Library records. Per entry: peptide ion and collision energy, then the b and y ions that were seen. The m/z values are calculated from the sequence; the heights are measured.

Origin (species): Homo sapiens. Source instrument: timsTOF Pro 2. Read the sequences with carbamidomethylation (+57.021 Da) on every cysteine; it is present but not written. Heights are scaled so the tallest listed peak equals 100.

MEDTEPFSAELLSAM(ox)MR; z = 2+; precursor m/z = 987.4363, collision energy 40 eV
376.117 | 40 b3
453.195 | 54 y3
477.165 | 18 b4
524.232 | 16 y4
606.208 | 100 b5
611.264 | 72 y5
724.348 | 47 y6
837.432 | 36 y7
850.329 | 30 b7
937.361 | 7 b8
966.475 | 21 y8
1008.398 | 36 b9
1037.512 | 33 y9
1124.544 | 38 y10
1137.440 | 16 b10
1250.525 | 17 b11
1271.612 | 37 y11
1368.665 | 71 y12
1497.708 | 7 y13
1521.678 | 18 b14

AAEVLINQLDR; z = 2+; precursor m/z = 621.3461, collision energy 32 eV
272.124 | 27 b3
371.193 | 43 b4
403.230 | 26 y3
484.277 | 53 b5
531.289 | 42 y4
597.361 | 13 b6
645.331 | 100 y5
758.416 | 27 y6
871.500 | 53 y7
952.546 | 27 b9
970.568 | 15 y8
1099.611 | 15 y9

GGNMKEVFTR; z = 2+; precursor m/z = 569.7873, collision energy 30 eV
229.093 | 14 b3
360.134 | 10 b4
423.235 | 21 y3
488.229 | 17 b5
522.303 | 19 y4
617.271 | 6 b6
651.346 | 66 y5
716.340 | 5 b7
779.441 | 100 y6
863.408 | 10 b8
910.482 | 15 y7
964.456 | 12 b9
1024.524 | 12 y8
1081.546 | 13 y9

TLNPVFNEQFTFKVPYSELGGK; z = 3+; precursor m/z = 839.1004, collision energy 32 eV
215.139 | 47 b2
329.182 | 92 b3
425.719 | 37 y8(2+)
475.253 | 54 y9(2+)
525.303 | 68 b5
590.314 | 40 y6
663.359 | 41 y12(2+)
672.372 | 26 b6
753.378 | 32 y7
833.435 | 100 b14(2+)
850.430 | 32 y8
915.457 | 21 b8
922.465 | 29 y16(2+)
949.499 | 34 y9
995.999 | 45 y17(2+)
1043.516 | 29 b9
1045.533 | 22 y18(2+)
1094.060 | 95 y19(2+)
1151.081 | 73 y20(2+)
1438.700 | 8 b12

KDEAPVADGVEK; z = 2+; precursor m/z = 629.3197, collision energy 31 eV
244.129 | 9 b2
276.155 | 13 y2
373.172 | 16 b3
375.224 | 17 y3
432.245 | 34 y4
444.209 | 24 b4
541.262 | 10 b5
547.272 | 27 y5
618.309 | 30 y6
640.330 | 22 b6
711.367 | 16 b7
717.378 | 17 y7
814.430 | 100 y8
826.394 | 35 b8
883.416 | 13 b9
885.468 | 19 y9
982.484 | 23 b10
1014.510 | 35 y10
1111.527 | 23 b11
1129.537 | 10 y11

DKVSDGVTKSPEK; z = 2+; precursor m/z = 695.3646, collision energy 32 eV
373.208 | 67 y3
430.230 | 100 b4
545.257 | 77 b5
689.383 | 80 y6
701.346 | 64 b7
845.473 | 87 y8
1047.532 | 43 y10

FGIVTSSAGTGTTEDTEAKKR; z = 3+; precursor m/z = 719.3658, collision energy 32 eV
205.097 | 44 b2
318.181 | 39 b3
366.722 | 42 y6(2+)
417.250 | 28 b4
502.346 | 20 y4
518.297 | 38 b5
539.280 | 21 y9(2+)
605.329 | 23 b6
618.315 | 21 y11(2+)
668.839 | 16 y12(2+)
692.361 | 18 b7
697.350 | 22 y13(2+)
732.436 | 18 y6
732.868 | 48 y14(2+)
763.398 | 25 b8
776.384 | 24 y15(2+)
819.900 | 96 y16(2+)
820.420 | 19 b9
847.463 | 17 y7
870.424 | 100 y17(2+)
919.958 | 53 y18(2+)
921.468 | 30 b10
976.500 | 19 y19(2+)
976.506 | 40 y8
1005.011 | 16 y20(2+)
1077.553 | 11 y9
1079.537 | 4 b12
1178.601 | 5 y10
1235.623 | 27 y11
1393.692 | 8 y13
1551.761 | 7 y15

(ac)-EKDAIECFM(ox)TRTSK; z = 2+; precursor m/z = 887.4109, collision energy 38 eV
486.219 | 63 b4
599.304 | 62 b5
728.346 | 100 b6
886.445 | 72 y7
888.377 | 48 b7
1035.445 | 73 b8
1046.476 | 74 y8
1175.518 | 89 y9
1288.602 | 46 y10

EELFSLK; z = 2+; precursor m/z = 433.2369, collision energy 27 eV
260.197 | 24 y2
347.229 | 100 y3
372.177 | 18 b3
494.297 | 8 y4
519.245 | 19 b4
607.381 | 45 y5
736.424 | 36 y6

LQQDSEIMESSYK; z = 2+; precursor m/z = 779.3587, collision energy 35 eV
242.150 | 61 b2
310.176 | 59 y2
370.208 | 45 b3
484.240 | 44 y4
485.235 | 37 b4
572.267 | 25 b5
613.283 | 35 y5
701.310 | 73 b6
744.323 | 100 y6
814.394 | 58 b7
857.407 | 53 y7
945.435 | 48 b8
986.450 | 34 y8
1073.482 | 27 y9
1074.477 | 27 b9
1188.509 | 49 y10
1316.568 | 45 y11
1411.605 | 18 b12

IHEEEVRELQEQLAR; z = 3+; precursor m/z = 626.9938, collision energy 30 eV
251.150 | 19 b2
359.240 | 8 y3
380.193 | 21 b3
487.299 | 18 y4
509.235 | 8 b4
571.817 | 16 y9(2+)
616.341 | 13 y5
621.352 | 18 y10(2+)
632.320 | 10 b10(2+)
638.278 | 20 b5
685.873 | 24 y11(2+)
696.841 | 14 b11(2+)
737.346 | 5 b6
744.400 | 15 y6
750.394 | 52 y12(2+)
760.871 | 14 b12(2+)
814.916 | 100 y13(2+)
817.413 | 3 b13(2+)
852.931 | 21 b14(2+)
857.484 | 5 y7
883.445 | 50 y14(2+)
893.448 | 3 b7
986.527 | 12 y8

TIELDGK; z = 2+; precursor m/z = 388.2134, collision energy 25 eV
204.134 | 7 y2
215.139 | 4 b2
319.161 | 21 y3
344.182 | 6 b3
432.245 | 17 y4
561.288 | 100 y5
572.293 | 4 b5
674.372 | 16 y6

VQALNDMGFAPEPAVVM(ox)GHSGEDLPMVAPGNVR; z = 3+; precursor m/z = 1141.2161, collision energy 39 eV
542.305 | 72 y5
641.325 | 78 b6
940.503 | 36 y9
976.456 | 17 b9
1047.493 | 81 b10
1053.587 | 68 y10
1075.030 | 14 y21(2+)
1144.546 | 93 b11
1325.641 | 100 y26(2+)